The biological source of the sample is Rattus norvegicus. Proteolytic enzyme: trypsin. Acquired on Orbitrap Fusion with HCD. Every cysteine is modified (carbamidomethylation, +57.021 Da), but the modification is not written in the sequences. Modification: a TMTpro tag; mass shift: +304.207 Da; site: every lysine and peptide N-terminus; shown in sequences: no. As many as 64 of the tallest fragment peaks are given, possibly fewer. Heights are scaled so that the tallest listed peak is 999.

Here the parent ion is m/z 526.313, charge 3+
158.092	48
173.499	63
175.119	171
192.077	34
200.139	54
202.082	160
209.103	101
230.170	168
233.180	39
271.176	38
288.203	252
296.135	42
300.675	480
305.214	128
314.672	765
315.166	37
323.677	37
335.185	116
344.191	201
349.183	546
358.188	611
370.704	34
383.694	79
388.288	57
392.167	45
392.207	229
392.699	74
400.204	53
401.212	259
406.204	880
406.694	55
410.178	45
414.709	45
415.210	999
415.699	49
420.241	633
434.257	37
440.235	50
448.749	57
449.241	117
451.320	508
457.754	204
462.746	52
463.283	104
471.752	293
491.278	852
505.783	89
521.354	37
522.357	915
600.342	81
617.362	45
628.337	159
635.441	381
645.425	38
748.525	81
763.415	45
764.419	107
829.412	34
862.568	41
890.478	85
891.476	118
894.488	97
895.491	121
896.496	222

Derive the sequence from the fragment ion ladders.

Converting the precursor at m/z 526.313 (3+) to neutral mass gives 1575.917 Da.

From a start of water plus a proton (19.018), the y ions read from the C-terminal end:
y1 451.320: +432.302 = K(+304.21)
y2 522.357: +71.037 = A
y3 635.441: +113.084 = L/I
y4 748.525: +113.084 = L/I
y5 862.568: +114.043 = N
From the final y ion to the full peptide (MH+): 714.36 = a stretch that the mass alone does not identify

b ions in order from the N-terminus, measured from a proton (1.007):
b1 420.241: +419.234 = D with the terminal +304.21
b2 491.278: +71.037 = A
b3 628.337: +137.059 = H
b5 829.412: +201.075 = possibly N + S (order not shown)

Across the two ladders, b 628.337 to the complement of y 862.568: 87.03 = S

Match = DAHSNLLAK, mass (calc.) = 1575.923 Da. The steps do not tell L from I, so the letters chosen there are not shown by the ladders.

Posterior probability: 99%
Fragment ions: y1 +K at 451.32, y2 +A at 522.36, y3 +L at 635.44, y4 +L at 748.53, y5 +N at 862.57, b1 +D at 420.24, b2 +A at 491.28, b3 +H at 628.34, b3^2+ at 314.67, b4^2+ +S at 358.19, b5 +N at 829.41, b5^2+ at 415.21, b6^2+ +L at 471.75, b4-H2O^2+ at 349.18, b5-H2O^2+ at 406.20, b5-NH3^2+ at 406.69, b6-H2O^2+ at 462.75, a2 at 463.28, a3 at 600.34, SN internal at 202.08, AH internal at 209.10, AHS internal at 296.14, SNL internal at 315.17, AHSN internal at 410.18, cleaved tag at 305.21